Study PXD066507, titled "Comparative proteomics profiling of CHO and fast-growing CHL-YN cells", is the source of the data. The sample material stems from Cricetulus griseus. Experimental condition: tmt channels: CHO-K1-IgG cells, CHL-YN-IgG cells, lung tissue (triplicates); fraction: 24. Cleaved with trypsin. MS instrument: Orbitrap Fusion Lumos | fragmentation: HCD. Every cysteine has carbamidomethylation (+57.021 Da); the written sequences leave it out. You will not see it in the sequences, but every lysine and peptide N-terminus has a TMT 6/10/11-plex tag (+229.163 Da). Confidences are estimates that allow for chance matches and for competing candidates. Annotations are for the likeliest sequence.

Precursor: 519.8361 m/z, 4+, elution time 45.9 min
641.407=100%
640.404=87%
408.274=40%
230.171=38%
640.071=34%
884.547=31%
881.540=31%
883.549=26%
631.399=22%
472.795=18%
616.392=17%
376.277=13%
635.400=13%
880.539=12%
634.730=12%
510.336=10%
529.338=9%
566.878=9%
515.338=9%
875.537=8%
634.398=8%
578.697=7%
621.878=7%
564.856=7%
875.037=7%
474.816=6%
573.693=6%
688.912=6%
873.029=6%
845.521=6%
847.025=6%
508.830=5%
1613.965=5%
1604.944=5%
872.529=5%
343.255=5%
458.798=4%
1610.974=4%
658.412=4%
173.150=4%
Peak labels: 230.17 [cleaved tag]; 343.26 [b1]; 376.28 [y1]; 408.27 [b3++]; 472.80 [b4++]; 474.82 [y4++]; 510.34 [y5++]; 515.34 [parent-H2O++++]; 529.34 [b5++]; 564.86 [b6++]; 566.88 [y6++]; 578.70 [y9+++]; 621.88 [b7++]; 631.40 [y7++]; 688.91 [y8++]
Candidate: LKDELANTKK - confident, 99%
Chemical formula: C82[13C]16H170N18[15N]4O25; Monoisotopic mass: 2075.3126 Da; Share of listed intensity explained: 32%; Cleavages seen: 8 of 9